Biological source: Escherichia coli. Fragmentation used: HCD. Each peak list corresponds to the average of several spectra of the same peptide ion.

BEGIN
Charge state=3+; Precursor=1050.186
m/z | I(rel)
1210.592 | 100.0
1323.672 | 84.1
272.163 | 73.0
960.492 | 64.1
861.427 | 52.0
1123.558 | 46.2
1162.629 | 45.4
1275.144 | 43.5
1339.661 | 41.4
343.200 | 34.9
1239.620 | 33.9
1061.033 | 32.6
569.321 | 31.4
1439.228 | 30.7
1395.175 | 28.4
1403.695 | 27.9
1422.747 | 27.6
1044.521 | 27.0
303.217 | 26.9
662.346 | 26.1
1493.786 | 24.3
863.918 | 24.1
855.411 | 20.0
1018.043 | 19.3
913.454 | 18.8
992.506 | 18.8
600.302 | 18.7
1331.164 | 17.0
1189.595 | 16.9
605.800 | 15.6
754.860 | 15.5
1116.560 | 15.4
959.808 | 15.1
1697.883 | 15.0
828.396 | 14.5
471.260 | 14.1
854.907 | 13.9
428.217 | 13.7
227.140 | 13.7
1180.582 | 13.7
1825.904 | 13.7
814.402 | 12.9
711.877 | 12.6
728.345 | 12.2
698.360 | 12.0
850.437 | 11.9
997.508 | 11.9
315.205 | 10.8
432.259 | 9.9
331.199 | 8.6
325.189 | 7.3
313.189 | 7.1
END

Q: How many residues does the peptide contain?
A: The peptide is 28 residues long.

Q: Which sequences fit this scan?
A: SALAQEATQQHGTQGFAVLSYVYEHEKR
Estimated confidence: 0.99
Next best: nothing close

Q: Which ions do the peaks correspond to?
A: 303.217: y2, 432.259: y3, 569.321: y4, 698.360: y5, 861.427: y6, 960.492: y7, 1123.558: y8, 1210.592: y9, 605.800: y9^2+, 662.346: y10^2+, 1422.747: y11, 711.877: y11^2+, 1493.786: y12, 1697.883: y14, 992.506: y17^2+, 1061.033: y18^2+, 1239.620: y21^2+, 1275.144: y22^2+, 1339.661: y23^2+, 1403.695: y24^2+, 959.808: y25^3+, 997.508: y26^3+, 272.163: b3, 343.200: b4, 471.260: b5, 600.302: b6, 754.860: b15^2+, 828.396: b16^2+, 863.918: b17^2+, 1825.904: b18, 913.454: b18^2+, 1116.560: y19-17^2+, 1180.582: y20-17^2+, 1331.164: y23-17^2+, 1395.175: y24-17^2+, 325.189: b4-18, 854.907: b17-18^2+, 855.411: b17-17^2+, 315.205: a4, 1044.521: precursor-17^3+, 313.189: internal LAQ